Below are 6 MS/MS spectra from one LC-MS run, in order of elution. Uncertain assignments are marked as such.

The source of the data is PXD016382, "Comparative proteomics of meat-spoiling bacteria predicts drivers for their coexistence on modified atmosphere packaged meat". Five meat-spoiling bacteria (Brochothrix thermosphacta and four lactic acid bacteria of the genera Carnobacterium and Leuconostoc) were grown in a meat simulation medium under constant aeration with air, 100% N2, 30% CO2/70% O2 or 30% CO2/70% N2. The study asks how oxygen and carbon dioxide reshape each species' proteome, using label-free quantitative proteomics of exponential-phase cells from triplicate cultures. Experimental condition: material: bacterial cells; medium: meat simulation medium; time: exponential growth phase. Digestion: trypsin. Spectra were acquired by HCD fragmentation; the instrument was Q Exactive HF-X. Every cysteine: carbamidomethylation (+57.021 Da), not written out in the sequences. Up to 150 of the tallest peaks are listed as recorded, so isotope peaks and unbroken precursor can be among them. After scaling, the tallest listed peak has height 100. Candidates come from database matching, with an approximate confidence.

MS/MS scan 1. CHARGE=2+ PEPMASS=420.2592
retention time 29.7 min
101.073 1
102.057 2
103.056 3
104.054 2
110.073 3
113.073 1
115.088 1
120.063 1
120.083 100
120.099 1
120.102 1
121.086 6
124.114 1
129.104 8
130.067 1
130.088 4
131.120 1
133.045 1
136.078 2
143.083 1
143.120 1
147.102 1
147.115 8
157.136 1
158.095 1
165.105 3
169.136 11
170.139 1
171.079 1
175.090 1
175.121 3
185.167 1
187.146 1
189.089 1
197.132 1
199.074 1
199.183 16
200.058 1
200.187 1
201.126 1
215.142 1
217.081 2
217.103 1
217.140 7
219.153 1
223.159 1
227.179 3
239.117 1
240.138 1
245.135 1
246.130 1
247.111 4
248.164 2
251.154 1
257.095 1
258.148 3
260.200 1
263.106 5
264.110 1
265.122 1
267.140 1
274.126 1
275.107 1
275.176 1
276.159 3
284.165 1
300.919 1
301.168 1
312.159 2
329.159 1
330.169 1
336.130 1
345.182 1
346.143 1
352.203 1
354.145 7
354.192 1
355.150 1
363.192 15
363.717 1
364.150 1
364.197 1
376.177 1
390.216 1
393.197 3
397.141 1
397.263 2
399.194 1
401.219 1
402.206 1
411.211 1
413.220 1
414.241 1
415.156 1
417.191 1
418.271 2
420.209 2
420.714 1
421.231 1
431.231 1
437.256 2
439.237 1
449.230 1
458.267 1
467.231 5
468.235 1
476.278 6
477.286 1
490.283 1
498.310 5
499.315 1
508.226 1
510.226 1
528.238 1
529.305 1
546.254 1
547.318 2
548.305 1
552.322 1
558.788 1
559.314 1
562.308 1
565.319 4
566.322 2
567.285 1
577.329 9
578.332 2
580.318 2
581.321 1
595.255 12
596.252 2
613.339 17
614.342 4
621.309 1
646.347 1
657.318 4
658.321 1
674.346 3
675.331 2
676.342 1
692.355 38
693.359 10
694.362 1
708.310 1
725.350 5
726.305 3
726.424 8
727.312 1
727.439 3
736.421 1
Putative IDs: {"IIDTHIK": 0.95}
Marked peaks: 147.12: y1 | 260.20: y2 | 397.26: y3 | 498.31: y4 | 613.34: y5 | 726.42: y6 | 363.72: y6^2 | 227.18: b2 | 580.32: b5 | 129.10: y1-18 | 130.09: y1-17 | 562.31: b5-18 | 199.18: a2 | 552.32: a5 | 110.07: imm. H | 200.19: a2 M+1 | 499.32: y4 M+1 | 581.32: b5 M+1 | 614.34: y5 M+1
Another precursor seems to contribute: FDTISEK, 2+, precursor 420.22. Ions: 263.11: b2 | 276.16: y2 | 363.19: y3 | 476.28: y4 | 577.33: y5 | 692.36: y6

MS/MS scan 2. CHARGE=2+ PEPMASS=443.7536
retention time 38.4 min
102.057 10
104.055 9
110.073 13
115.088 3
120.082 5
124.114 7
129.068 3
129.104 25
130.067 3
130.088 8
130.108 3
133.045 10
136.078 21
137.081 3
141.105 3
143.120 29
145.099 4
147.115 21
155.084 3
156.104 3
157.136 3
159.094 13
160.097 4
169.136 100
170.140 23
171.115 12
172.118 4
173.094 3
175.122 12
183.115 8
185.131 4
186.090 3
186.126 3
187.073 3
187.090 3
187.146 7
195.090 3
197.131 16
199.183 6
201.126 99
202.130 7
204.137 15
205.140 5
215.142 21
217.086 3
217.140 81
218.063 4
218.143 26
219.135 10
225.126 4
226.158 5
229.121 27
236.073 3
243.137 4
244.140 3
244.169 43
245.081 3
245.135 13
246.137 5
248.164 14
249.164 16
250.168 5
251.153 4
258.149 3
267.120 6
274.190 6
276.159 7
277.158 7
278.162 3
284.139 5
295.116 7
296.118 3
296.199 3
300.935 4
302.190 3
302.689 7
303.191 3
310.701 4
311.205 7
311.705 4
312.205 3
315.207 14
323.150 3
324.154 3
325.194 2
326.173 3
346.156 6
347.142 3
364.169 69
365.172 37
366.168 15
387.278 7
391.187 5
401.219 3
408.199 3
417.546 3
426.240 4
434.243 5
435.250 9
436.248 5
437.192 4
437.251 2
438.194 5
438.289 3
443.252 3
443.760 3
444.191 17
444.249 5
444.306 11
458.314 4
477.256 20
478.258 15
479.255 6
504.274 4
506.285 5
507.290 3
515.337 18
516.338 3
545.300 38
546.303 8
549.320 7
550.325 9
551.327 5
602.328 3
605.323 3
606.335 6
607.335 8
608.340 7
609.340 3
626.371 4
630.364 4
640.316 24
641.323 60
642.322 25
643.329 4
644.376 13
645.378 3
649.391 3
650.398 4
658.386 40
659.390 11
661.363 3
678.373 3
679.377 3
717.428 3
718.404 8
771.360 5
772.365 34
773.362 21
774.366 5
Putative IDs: {"DLITEAPK": 0.80}
Marked peaks: 147.12: y1 | 244.17: y2 | 315.21: y3 | 545.30: y5 | 658.39: y6 | 229.12: b2 | 129.10: y1-18 | 130.09: y1-17 | 226.16: y2-18 | 426.24: y4-18 | 201.13: a2 | 102.06: imm. E | 130.11: y1-18 M+1 | 202.13: a2 M+1 | 546.30: y5 M+1 | 659.39: y6 M+1
Another precursor seems to contribute: IMYICGK, 2+, precursor 442.73. Ions: 204.14: y2 | 245.14: b2 | 364.17: y3 | 408.20: b3 | 477.26: y4 | 640.32: y5 | 771.36: y6

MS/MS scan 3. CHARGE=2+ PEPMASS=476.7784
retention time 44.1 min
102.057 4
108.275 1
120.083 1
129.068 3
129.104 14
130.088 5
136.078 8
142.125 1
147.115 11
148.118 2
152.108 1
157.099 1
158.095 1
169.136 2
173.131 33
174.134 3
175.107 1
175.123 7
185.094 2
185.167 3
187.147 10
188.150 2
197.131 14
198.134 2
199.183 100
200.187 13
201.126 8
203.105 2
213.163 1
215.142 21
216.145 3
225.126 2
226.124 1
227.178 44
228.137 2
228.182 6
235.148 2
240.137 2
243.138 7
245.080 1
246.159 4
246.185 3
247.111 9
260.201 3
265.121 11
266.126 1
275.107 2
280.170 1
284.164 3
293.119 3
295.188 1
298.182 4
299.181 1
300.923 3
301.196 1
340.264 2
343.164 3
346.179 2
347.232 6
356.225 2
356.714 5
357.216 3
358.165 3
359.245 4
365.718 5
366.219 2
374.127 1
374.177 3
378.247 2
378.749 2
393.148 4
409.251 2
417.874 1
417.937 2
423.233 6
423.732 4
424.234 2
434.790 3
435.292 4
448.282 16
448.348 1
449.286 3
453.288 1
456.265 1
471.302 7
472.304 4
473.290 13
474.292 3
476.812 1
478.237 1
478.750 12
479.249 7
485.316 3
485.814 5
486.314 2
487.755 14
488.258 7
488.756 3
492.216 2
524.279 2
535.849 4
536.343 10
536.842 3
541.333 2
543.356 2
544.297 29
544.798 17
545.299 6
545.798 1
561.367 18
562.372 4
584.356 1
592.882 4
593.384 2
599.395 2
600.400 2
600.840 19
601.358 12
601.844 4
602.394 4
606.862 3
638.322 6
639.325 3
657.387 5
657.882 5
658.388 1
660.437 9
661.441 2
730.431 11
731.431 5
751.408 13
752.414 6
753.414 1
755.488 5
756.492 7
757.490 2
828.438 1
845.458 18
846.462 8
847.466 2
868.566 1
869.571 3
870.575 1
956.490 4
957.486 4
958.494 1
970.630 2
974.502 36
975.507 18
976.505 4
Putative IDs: {"EYVLTSLK": 0.90}
Marked peaks: 147.12: y1 | 260.20: y2 | 347.23: y3 | 448.28: y4 | 561.37: y5 | 660.44: y6 | 293.12: b2 | 129.10: y1-18 | 130.09: y1-17 | 543.36: y5-18 | 275.11: b2-18 | 374.18: b3-18 | 102.06: a1 | 265.12: a2 | 136.08: imm. Y | 148.12: y1 M+1 | 266.13: a2 M+1 | 449.29: y4 M+1 | 562.37: y5 M+1 | 661.44: y6 M+1
Another precursor seems to contribute: ILIIEDEKNLAR, 3+, precursor 476.29. Ions: 175.12: y1 | 227.18: b2 | 246.16: y2 | 340.26: b3 | 359.25: y3 | 473.29: y4 | 730.43: y6 | 845.46: y7 | 974.50: y8

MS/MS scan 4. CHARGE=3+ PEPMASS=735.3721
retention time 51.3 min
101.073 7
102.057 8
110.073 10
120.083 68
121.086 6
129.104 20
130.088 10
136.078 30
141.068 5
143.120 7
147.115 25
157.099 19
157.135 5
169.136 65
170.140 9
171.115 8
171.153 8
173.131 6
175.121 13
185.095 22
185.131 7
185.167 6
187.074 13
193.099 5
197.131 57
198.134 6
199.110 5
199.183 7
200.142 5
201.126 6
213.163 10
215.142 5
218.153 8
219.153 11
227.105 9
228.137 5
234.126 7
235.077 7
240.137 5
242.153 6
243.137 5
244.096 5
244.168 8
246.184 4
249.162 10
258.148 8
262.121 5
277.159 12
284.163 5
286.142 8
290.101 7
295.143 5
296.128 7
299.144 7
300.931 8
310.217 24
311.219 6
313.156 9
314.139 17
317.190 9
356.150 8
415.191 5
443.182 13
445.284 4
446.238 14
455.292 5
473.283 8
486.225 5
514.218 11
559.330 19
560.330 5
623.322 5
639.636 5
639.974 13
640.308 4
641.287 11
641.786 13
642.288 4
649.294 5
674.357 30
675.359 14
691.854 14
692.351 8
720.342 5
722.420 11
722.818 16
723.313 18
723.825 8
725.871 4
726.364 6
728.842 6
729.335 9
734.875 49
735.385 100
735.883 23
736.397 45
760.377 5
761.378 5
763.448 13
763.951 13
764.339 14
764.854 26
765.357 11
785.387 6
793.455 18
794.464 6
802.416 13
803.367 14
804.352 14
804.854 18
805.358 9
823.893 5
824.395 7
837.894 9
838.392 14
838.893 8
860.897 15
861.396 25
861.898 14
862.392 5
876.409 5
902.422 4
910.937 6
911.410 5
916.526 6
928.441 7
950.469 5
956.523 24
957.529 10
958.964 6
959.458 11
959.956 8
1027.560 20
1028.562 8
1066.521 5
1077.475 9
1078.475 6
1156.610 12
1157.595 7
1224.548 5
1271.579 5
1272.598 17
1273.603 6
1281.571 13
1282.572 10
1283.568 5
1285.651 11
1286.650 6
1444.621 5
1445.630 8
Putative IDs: unassigned

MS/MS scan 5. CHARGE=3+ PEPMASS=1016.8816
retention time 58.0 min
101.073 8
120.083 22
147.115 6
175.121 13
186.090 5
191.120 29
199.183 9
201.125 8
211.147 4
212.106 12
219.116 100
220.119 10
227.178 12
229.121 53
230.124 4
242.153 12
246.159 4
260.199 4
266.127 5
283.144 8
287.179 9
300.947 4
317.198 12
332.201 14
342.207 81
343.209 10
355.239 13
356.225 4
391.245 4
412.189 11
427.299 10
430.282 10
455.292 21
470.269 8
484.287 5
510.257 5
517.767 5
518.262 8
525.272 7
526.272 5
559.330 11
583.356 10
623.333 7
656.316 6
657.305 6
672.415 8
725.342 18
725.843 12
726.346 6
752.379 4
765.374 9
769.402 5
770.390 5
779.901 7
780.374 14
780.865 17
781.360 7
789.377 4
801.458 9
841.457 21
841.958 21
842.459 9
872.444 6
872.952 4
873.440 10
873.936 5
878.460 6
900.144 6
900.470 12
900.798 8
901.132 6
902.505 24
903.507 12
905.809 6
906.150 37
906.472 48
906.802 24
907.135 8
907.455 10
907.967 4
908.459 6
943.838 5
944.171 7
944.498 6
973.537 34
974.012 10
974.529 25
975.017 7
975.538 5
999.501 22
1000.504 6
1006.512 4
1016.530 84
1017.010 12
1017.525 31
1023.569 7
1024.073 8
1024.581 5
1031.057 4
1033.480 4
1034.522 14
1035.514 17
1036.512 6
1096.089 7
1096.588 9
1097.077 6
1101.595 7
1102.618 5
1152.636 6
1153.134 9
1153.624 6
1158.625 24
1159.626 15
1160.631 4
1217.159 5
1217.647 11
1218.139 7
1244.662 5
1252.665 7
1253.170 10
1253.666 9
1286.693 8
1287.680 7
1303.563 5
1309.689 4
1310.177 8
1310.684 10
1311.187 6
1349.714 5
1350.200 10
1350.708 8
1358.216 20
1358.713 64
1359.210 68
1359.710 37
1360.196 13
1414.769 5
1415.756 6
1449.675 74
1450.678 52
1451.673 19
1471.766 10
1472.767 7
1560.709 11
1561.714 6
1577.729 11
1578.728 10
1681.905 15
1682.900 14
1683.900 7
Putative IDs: unassigned

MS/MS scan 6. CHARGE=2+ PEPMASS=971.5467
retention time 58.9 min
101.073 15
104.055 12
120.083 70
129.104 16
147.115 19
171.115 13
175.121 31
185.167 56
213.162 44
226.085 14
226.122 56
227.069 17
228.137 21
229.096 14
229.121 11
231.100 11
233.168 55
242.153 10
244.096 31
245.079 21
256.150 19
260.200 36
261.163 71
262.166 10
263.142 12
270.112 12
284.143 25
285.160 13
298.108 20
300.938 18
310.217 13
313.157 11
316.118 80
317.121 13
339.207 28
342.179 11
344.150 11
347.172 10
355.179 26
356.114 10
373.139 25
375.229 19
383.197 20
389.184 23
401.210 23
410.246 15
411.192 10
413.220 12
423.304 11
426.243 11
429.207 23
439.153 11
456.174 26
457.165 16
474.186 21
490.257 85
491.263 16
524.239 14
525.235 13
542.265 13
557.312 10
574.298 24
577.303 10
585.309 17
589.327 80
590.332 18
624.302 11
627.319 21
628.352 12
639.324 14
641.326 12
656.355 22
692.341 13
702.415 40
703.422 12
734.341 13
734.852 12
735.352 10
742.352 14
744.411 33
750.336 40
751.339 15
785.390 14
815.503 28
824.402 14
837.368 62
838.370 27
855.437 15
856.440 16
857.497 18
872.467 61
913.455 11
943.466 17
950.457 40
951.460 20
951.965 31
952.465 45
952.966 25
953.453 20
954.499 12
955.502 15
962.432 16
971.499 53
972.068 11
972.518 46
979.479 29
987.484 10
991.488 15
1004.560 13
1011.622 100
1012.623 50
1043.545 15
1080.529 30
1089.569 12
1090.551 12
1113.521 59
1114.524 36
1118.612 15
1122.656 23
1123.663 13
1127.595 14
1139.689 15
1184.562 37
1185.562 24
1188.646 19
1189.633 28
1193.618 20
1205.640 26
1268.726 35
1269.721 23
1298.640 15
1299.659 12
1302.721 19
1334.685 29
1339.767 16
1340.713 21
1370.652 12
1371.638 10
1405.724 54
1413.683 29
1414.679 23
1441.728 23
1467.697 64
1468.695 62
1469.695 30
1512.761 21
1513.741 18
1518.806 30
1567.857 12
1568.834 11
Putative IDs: no peptide assigned